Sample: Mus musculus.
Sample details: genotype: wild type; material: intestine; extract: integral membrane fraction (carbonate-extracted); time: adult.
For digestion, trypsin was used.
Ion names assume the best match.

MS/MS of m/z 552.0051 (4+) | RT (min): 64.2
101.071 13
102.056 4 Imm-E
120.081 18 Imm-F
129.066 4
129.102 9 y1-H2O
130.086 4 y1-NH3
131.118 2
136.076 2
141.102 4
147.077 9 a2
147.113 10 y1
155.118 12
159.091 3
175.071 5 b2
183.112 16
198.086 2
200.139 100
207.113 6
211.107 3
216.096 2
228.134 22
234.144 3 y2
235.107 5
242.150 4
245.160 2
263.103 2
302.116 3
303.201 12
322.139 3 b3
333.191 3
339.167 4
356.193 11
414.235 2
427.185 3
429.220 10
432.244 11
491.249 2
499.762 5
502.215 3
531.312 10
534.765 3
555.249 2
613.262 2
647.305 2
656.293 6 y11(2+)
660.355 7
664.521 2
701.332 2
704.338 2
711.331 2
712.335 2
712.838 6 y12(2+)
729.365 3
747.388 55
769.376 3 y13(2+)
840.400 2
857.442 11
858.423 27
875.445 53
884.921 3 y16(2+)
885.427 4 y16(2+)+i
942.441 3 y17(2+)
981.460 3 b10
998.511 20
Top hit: SSFDGSSLLSDKNDC[Carbamidomethyl]KTESK, 90%
Mods: carbamidomethylation on C15; Calculated mass: 2203.9903 Da
Looks chimeric with: NLQSEVEGVK (2+, m/z 551.79): 228.134 is b2, 303.201 is y3, 356.193 is b3, 432.244 is y4, 531.312 is y5, 660.355 is y6, 747.388 is y7, 875.445 is y8